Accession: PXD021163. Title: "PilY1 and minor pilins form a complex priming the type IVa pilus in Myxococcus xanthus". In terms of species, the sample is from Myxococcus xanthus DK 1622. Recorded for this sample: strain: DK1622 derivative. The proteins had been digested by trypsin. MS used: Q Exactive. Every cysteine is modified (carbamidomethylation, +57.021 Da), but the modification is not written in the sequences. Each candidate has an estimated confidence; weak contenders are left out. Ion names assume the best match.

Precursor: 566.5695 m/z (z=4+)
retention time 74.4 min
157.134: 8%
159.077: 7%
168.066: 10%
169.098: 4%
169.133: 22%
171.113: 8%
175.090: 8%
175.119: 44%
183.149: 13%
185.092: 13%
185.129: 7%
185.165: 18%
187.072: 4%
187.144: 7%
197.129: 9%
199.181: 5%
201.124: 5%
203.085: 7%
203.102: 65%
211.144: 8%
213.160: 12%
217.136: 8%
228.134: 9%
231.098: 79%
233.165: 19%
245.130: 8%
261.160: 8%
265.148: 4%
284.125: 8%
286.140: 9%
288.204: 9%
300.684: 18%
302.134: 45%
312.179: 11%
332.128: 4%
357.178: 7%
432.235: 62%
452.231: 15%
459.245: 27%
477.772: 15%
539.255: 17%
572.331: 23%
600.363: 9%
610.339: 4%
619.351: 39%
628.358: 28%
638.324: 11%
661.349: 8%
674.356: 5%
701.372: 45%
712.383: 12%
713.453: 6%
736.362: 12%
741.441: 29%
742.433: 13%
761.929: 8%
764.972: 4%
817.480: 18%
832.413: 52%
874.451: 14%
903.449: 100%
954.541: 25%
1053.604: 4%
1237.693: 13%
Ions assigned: b3 (432.235) | y1 (175.119) | y11 2+ (619.351) | b6 (741.441) | b5 (628.358) | y8 (954.541) | y7 (817.480) | y8 2+ (477.772) | y11 (1237.693) | y13 2+ (712.383) | y2 (288.204) | a5 (600.363) | int. VGE (286.140) | int. GEP (284.125) | y9 (1053.604) | b4 2+ (265.148)
Best candidate: RFQPVLVGEPSVHDTISILR
Probability correct: 99%
Also possible: none
PTMs: none; Formula: C102H167N29O29; Intensity explained: 28%; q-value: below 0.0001; Species: Myxococcus xanthus; Measured neutral mass: 2262.249 Da